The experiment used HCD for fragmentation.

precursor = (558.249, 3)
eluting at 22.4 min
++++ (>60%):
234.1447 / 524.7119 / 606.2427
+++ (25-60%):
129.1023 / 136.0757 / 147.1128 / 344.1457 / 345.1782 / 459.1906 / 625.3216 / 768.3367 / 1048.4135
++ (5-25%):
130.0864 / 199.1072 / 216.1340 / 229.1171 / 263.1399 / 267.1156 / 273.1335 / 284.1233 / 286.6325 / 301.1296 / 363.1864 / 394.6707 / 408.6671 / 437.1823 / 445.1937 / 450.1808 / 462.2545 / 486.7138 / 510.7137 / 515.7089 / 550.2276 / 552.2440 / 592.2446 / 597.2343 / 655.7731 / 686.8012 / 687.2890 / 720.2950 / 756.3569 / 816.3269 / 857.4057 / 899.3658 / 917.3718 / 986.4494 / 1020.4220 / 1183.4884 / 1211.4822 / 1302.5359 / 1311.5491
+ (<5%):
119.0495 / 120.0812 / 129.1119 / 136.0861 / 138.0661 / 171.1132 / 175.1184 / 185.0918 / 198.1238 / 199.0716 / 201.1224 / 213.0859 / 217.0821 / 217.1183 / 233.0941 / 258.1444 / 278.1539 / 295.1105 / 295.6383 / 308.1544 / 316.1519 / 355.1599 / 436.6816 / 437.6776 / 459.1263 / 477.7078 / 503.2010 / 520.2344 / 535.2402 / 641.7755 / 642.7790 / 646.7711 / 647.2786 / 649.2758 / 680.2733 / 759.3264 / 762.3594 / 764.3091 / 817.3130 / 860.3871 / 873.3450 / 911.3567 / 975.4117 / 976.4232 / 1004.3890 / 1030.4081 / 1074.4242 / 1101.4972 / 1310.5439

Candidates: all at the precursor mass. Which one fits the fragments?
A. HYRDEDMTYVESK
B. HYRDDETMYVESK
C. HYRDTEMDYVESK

Answer: B
Per candidate, the matched b and y ions number 22 for A, 26 for B and 18 for C.

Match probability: 99%
Interpreted peaks:
129.1023	y1-H2O
129.1119	immonium R
130.0864	y1-NH3
136.0757	immonium Y
147.1128	y1
199.0716	int(ES-H2O)
216.1340	y2-H2O
217.0821	int(ES)
217.1183	y2-NH3
229.1171	b3++
233.0941	int(TM)
234.1447	y2
263.1399	int(YV)
267.1156	int(MY-CO)
273.1335	a2
286.6325	b4++
295.1105	int(MY)
301.1296	b2
316.1519	int(VES)
344.1457	b5++
345.1782	y3-H2O
363.1864	y3
408.6671	b6++
450.1808	b7-H2O++
459.1906	b7++
462.2545	y4
515.7089	b8-H2O++
524.7119	b8++
550.2276	int(YRDD)
552.2440	precursor-H2O+++
597.2343	b9-H2O++
606.2427	b9++
625.3216	y5
646.7711	b10-H2O++
647.2786	b10-H2O++ M+1
655.7731	b10++
686.8012	y11++
687.2890	b5
720.2950	b11++
756.3569	y6
759.3264	y12-H2O++
768.3367	y12++
816.3269	b6
857.4057	y7
899.3658	b7-H2O
917.3718	b7
986.4494	y8
1020.4220	a8
1030.4081	b8-H2O
1048.4135	b8
1183.4884	a9
1211.4822	b9
1310.5439	b10